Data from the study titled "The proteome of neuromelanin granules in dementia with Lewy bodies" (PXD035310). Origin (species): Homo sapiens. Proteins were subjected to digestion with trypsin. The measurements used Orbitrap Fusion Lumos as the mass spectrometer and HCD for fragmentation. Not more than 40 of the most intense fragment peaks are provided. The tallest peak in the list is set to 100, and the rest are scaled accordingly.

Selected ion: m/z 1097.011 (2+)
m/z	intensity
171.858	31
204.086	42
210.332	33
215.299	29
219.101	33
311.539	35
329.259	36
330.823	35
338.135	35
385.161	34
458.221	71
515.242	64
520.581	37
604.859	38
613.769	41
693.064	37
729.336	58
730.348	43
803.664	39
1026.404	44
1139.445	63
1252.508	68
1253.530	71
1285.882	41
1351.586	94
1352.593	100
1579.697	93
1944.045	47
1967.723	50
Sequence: [+57.0215]-ISAEGVDIVLDC[+57.0215]LC[+57.0215]GDNTGK
Certainty: outside chance, 35%
Assigned peaks:
* 458.221 = b4
* 515.242 = b5
* 729.336 = b7
* 1139.445 = y10
* 1351.586 = y12
* 1352.593 = y12 iso1
* 1579.697 = y14